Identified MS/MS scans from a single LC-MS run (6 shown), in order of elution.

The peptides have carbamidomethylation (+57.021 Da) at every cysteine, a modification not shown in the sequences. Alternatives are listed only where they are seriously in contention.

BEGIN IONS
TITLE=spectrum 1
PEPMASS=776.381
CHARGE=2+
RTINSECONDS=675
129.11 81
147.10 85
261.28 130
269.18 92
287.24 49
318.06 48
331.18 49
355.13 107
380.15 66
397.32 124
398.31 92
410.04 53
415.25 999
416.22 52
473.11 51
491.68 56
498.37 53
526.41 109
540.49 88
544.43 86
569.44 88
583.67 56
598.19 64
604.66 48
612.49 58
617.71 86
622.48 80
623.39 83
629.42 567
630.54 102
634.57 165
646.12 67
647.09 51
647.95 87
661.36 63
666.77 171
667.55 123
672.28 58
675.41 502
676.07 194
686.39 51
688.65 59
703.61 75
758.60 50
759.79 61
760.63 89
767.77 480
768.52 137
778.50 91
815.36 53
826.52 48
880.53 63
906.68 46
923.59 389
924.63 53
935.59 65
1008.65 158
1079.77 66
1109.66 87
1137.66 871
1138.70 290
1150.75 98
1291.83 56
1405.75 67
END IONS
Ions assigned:
* 147.10 = y1
* 261.28 = y2
* 331.18 = b3
* 397.32 = y4-H2O
* 415.25 = y4
* 416.22 = y4 13C
* 526.41 = y5-H2O
* 540.49 = y10++
* 544.43 = y5
* 569.44 = b11++
* 612.49 = b6-NH3
* 629.42 = b6
* 630.54 = b6 13C
* 675.41 = y13++
* 767.77 = prec-H2O++
* 826.52 = y8
* 880.53 = b9
* 906.68 = y9-NH3
* 923.59 = y9
* 924.63 = y9 13C
* 1008.65 = b10
* 1079.77 = y10
* 1109.66 = a11
* 1137.66 = b11
* 1138.70 = b11 13C
* 1150.75 = y11
* 1291.83 = b13
* 1405.75 = b14
Candidate sequences:
1) SDQAARPPGQEPGNK	0.99

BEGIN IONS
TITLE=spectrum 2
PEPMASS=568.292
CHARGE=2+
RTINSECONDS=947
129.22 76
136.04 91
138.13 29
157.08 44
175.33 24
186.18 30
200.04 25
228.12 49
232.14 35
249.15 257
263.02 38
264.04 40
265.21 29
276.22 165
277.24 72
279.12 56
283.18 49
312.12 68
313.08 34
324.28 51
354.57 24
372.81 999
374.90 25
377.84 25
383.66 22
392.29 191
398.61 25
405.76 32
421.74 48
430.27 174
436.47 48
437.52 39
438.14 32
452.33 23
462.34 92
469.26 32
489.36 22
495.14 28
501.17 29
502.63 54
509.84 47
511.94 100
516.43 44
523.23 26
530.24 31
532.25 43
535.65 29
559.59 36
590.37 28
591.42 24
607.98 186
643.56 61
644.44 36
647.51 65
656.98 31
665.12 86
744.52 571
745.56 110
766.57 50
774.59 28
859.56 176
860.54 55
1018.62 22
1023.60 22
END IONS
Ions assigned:
* 136.04 = Imm-Y
* 175.33 = y1
* 249.15 = a2
* 276.22 = y2
* 324.28 = y6++
* 372.81 = y7++
* 392.29 = b3
* 430.27 = y8++
* 462.34 = y4
* 489.36 = b4
* 511.94 = y9++
* 590.37 = y5
* 647.51 = y6
* 744.52 = y7
* 745.56 = y7 13C
* 859.56 = y8
* 860.54 = b8
Candidate sequences:
1) LYDPGKGETR	0.99

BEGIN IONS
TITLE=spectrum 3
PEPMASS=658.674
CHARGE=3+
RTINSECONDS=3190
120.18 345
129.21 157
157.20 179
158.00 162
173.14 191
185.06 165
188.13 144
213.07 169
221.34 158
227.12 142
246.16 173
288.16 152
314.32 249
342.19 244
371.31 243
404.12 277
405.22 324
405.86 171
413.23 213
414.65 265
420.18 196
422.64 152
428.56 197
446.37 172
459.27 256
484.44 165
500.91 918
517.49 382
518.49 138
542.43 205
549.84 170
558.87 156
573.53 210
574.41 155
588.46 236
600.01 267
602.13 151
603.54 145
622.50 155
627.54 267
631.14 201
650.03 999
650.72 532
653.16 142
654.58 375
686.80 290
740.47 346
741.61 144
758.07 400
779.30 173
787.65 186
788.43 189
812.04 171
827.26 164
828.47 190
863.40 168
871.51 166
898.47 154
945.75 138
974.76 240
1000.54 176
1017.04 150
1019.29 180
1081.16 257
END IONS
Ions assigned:
* 120.18 = Imm-F
* 129.21 = a1
* 157.20 = y1-H2O
* 246.16 = y2
* 314.32 = b5++
* 371.31 = b3
* 414.65 = b7++
* 446.37 = y4
* 500.91 = y10++
* 517.49 = y5
* 518.49 = y5 13C
* 588.46 = y6
* 627.54 = b5
* 653.16 = prec-H2O+++
* 740.47 = b6
* 741.61 = b6 13C
* 788.43 = y8
* 974.76 = b8
* 1000.54 = y10
Candidate sequences:
1) RTIQQISFPDEAAAAEAR	0.99

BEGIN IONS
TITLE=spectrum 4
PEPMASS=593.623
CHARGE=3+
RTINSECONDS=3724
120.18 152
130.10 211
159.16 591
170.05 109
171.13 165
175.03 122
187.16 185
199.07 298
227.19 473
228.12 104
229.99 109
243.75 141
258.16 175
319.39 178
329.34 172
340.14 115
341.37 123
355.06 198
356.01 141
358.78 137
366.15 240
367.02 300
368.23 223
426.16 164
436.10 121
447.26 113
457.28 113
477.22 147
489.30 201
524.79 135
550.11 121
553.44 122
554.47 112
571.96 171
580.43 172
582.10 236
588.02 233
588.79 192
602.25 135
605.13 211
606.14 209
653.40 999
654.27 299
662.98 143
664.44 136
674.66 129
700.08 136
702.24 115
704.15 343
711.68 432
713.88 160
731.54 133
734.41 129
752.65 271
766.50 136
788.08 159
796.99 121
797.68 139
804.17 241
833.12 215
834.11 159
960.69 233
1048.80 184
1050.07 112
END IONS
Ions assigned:
* 120.18 = Imm-F
* 159.16 = Imm-W
* 489.30 = y4 or y8++
* 524.79 = b9++ or y9++
* 553.44 = b5-H2O
* 588.02 = prec-H2O+++
* 605.13 = y10++
* 653.40 = y11++
* 704.15 = y12++
* 731.54 = y6 or b6
* 796.99 = y14++
* 1048.80 = y9 or b9
Candidate sequences:
1) WGETPCAFVELKEGR	0.99

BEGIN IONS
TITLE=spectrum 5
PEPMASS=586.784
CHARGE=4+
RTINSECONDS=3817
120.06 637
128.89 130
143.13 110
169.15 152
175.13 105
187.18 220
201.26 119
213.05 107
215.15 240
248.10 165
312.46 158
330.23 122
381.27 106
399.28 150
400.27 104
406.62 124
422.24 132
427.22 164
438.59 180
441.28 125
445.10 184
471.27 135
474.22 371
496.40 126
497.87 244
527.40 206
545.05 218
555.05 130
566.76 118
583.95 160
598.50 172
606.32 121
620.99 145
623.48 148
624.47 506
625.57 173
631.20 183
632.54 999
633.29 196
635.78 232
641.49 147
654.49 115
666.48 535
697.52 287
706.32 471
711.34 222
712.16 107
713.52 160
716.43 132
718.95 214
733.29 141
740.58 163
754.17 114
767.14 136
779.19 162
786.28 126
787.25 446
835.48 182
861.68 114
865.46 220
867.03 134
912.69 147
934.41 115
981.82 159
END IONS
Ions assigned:
* 120.06 = Imm-F
* 187.18 = a2
* 215.15 = b2
* 248.10 = y2
* 527.40 = y5
* 583.95 = y10++
* 624.47 = y6
* 625.57 = y6 13C
* 632.54 = y11++
* 706.32 = b6 or y12++
* 740.58 = b12++
* 835.48 = b7
* 865.46 = y8
* 934.41 = b8
Candidate sequences:
1) VDPCM[Oxidation]SEVFPWDKIPAAHTK	0.99

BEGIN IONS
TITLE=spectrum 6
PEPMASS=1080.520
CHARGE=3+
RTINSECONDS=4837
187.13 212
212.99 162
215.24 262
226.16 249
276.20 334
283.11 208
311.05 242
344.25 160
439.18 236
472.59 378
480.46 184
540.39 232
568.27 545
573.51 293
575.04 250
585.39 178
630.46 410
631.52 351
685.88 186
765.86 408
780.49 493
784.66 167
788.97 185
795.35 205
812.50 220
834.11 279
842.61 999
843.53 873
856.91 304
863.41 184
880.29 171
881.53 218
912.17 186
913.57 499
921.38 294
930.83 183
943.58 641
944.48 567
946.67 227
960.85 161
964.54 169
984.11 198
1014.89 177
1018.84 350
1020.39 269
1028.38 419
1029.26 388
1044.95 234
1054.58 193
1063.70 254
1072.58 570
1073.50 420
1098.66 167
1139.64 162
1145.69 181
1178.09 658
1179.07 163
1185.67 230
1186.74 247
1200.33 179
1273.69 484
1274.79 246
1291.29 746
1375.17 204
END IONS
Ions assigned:
* 276.20 = y2
* 472.59 = b7++ or y9++
* 573.51 = y5
* 630.46 = y6
* 685.88 = b11++
* 842.61 = y8 or b6
* 912.17 = b16-H2O++
* 921.38 = b16++
* 943.58 = y9 or b7
* 984.11 = y19++
* 1028.38 = b18++
* 1054.58 = y10-H2O
* 1072.58 = y10
* 1073.50 = y10 13C
* 1185.67 = y11
* 1273.69 = b10
* 1274.79 = b10 13C
Candidate sequences:
1) FYLDRFTSNEPVNGAEITIETPDGPAETR	0.90

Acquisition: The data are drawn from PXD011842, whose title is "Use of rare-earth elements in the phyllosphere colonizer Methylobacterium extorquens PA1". The sample material stems from Methylorubrum extorquens PA1. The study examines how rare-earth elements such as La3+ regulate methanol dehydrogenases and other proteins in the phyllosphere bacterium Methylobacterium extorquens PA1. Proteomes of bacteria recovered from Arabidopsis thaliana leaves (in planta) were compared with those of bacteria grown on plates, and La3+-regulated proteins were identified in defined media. Sample conditions: strain: PA1; material: bacterial cells. Proteins were subjected to digestion with trypsin. Acquired on Orbitrap Fusion with HCD. Expect fragment mass errors of up to 0.5 m/z.